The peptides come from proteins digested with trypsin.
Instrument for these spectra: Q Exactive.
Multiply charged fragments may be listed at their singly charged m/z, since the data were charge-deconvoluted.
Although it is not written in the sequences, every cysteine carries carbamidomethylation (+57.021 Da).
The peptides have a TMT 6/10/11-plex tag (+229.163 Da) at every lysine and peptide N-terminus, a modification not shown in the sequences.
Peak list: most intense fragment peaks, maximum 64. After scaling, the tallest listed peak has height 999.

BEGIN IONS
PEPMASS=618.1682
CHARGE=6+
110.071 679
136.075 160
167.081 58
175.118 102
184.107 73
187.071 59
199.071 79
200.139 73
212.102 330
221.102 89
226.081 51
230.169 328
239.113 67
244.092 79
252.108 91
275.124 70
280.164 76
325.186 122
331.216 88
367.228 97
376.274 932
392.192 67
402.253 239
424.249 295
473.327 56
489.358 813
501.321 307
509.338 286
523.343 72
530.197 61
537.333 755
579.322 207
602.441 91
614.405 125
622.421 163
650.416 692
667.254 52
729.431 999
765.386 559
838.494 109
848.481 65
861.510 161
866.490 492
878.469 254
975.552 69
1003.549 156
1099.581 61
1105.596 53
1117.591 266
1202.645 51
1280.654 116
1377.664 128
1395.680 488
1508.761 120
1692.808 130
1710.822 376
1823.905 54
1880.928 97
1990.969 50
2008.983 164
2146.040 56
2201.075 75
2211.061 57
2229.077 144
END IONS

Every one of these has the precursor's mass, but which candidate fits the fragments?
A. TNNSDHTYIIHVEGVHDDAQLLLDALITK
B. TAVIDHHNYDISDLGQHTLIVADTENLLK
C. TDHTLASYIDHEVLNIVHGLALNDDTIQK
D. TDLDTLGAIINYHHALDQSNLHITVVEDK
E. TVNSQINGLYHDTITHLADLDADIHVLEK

Option: B; peptide: TAVIDHHNYDISDLGQHTLIVADTENLLK.

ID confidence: 99%
Ions assigned:
* 376.274 = y1
* 489.358 = y2
* 602.441 = y3
* 331.216 = b1
* 402.253 = b2
* 501.321 = b3
* 614.405 = b4
* 729.431 = b5
* 866.490 = b6
* 1003.549 = b7
* 1117.591 = b8
* 1280.654 = b9
* 1395.680 = b10
* 1508.761 = b11
* 1710.822 = b13
* 1823.905 = b14
* 1880.928 = b15
* 2008.983 = b16
* 2146.040 = b17
* 1099.581 = b8-H2O
* 1377.664 = b10-H2O
* 1692.808 = b13-H2O
* 1990.969 = b16-H2O
* 2229.077 = b18-H2O
* 473.327 = a3
* 838.494 = a6
* 975.552 = a7
* 187.071 = AD internal
* 221.102 = HT-H2O internal
* 226.081 = EN-H2O internal
* 239.113 = HT internal
* 244.092 = EN internal
* 252.108 = HN internal
* 275.124 = HH internal
* 530.197 = HNYD internal
* 110.071 = imm(H)
* 136.075 = imm(Y)
* 230.169 = intact tag